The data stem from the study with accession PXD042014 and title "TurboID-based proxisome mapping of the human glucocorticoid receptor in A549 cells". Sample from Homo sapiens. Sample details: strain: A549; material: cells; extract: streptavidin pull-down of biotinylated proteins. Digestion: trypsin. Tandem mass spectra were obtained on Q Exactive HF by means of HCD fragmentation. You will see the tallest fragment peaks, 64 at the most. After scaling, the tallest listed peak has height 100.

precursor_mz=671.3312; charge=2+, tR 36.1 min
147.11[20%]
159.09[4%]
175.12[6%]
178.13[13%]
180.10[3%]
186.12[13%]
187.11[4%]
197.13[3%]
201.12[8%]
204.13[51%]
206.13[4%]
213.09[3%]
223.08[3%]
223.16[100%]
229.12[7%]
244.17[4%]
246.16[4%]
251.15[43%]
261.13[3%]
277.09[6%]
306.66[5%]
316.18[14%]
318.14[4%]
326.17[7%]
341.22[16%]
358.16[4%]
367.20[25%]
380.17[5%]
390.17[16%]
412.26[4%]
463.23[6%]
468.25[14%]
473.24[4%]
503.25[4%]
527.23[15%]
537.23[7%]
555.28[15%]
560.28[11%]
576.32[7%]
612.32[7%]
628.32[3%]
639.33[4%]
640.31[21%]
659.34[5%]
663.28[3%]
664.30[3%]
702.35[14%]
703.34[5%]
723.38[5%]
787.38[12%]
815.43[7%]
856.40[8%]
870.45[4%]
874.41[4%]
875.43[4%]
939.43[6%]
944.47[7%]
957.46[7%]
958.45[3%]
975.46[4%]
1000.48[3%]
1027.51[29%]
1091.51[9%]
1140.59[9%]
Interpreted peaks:
ion	m/z
y1	147.11
y2	204.13
y3	367.20
y4	468.25
y5	555.28
y6	702.35
y7	815.43
y8	944.47
y9	1091.51
b2	251.15
b4	527.23
b5	640.31
b6	787.38
b7	874.41
b8	975.46
y2-H2O	186.12
y2-NH3	187.11
y9-CH4SO	1027.51
y10-CH4SO	1140.59
b3-H2O	380.17
b4-CH4SO	463.23
b5-CH4SO	576.32
b7-H2O	856.40
a2	223.16
a5	612.32
precursor-CH4SO++	639.33
internal IM(ox)	261.13
internal M(ox)E	277.09
internal IM(ox)E	390.17
internal IM(ox)EI	503.25
Candidate sequences: {"HIM(ox)EIFSTYGK": "99%"}
PTMs: oxidation on M3 | Formula: C61H92N14O18S | Calculated monoisotopic mass: 1340.6435 Da | Precursor mass error: +3.3 ppm | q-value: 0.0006 | Species: Homo sapiens | Specificity: one end was not made by the enzyme